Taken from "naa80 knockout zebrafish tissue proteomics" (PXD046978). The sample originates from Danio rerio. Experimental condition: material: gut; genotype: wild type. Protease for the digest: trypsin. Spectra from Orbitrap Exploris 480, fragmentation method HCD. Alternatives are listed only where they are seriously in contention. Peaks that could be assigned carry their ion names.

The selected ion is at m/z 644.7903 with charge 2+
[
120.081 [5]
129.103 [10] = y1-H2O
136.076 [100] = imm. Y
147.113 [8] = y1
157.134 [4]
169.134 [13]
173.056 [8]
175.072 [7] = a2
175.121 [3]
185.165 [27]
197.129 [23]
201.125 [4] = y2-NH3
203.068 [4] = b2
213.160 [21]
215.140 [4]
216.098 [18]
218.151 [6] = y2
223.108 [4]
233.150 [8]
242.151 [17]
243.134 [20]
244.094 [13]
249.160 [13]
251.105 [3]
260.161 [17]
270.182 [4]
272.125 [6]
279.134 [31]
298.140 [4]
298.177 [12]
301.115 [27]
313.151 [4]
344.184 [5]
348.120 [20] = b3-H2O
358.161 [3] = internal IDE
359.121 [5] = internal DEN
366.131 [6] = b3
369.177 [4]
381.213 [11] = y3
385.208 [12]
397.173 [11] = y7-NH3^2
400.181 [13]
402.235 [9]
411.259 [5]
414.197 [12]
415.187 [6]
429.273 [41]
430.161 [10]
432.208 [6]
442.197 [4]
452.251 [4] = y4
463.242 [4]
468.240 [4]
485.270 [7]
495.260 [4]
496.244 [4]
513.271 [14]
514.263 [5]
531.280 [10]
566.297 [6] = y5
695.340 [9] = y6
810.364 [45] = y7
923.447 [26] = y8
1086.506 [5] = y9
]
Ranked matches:
1. DSYIDENAYAK (0.99)
Elemental formula: C56H81N13O22 | Monoisotopic mass: 1287.5619 Da | Intensity explained: 37% | Backbone bonds with an ion: 9 of 10 | Protein match: 26S proteasome non-ATPase regulatory subunit 2 (psmd2, Q6PHK7) | Protein's organism: Danio rerio | Precursor neutral mass: 1287.566 Da